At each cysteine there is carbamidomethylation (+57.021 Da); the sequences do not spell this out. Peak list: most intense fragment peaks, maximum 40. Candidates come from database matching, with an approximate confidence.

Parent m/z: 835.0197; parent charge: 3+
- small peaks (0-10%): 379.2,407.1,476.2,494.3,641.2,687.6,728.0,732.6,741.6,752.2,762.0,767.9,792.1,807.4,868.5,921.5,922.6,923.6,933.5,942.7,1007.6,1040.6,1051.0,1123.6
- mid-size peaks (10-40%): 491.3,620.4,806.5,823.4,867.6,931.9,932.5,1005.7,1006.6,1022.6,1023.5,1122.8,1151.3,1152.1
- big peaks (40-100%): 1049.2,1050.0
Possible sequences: {"DSGFSFEACEHDVTDWESTQR": "99%"}
Formula: C105H147N29O41S
Precursor error: +13.7 ppm
Intensity explained: 63%
Precursor neutral mass: 2502.037 Da
Fragment matches:
y4: 491.3
y5: 620.4
y6: 806.5
y7: 921.5
y8: 1022.6
y11^2: 687.6
y14^2: 867.6
y15^2: 931.9
y16^2: 1005.7
y17^2: 1049.2
y18^2: 1122.8
y19^2: 1151.3
b4: 407.1
b5: 494.3
b6: 641.2
b13^2: 741.6
b14^2: 792.1
b16^2: 942.7
b5-H2O: 476.2
y6 M+1: 807.4
y7 M+1: 922.6
y8 M+1: 1023.5

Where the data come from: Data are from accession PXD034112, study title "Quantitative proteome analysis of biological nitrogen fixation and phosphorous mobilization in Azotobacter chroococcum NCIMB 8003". Recorded for this sample: organism: Azotobacter chroococcum; strain: NCIMB 8003; material: cells. For digestion, trypsin was used. Which instrument and fragmentation? Orbitrap Fusion and CID. Low-resolution MS/MS; allow 0.5 m/z on fragment masses.